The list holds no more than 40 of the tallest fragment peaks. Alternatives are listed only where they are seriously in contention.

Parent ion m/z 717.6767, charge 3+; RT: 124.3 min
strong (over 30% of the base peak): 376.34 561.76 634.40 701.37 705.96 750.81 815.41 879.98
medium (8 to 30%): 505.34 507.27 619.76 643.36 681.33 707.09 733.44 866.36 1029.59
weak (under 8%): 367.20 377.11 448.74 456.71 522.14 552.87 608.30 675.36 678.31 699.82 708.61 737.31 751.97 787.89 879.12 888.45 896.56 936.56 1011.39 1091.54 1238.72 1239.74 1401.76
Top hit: NFSLDTGMYPLGSC(+57.02)TMK(+229.16)
Reliability: very high, 99%
Formula: C90[13C]4H148N21[15N]O29S3 | Monoisotopic mass: 2150.0049 Da | Precursor error: +1.6 ppm | Matched intensity: 34% | Backbone bonds with an ion: 8 of 16 | Precursor neutral mass: 2150.008 Da | Order not fixed by the main ion series: N1-D5, G7-M8, P10-L11, G12-C14
Annotated peaks: 376.34 is y1, 456.71 is y6(2+), 507.27 is y2, 552.87 is y8-H2O(2+), 561.76 is y8(2+), 608.30 is y3, 634.40 is y9-H2O(2+), 643.36 is y9(2+), 678.31 is b6, 699.82 is y10-H2O(2+), 737.31 is y11(2+), 787.89 is y12(2+), 866.36 is b8, 888.45 is b16(2+), 936.56 is y15-H2O(2+), 1011.39 is b9-H2O, 1029.59 is b9

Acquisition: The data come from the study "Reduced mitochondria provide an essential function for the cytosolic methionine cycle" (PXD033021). Sample source (organism): Paratrimastix pyriformis. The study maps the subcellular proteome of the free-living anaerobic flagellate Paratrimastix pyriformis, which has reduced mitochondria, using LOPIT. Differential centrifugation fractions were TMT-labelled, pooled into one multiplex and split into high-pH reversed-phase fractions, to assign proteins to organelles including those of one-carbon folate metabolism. Recorded for this sample: material: cells; tmt channels: differential centrifugation subcellular fractions (LOPIT). The digestion used trypsin. Fragmentation was carried out by CID, with Orbitrap Fusion as the instrument. Fragments were measured at unit resolution, so match them within 0.5 m/z.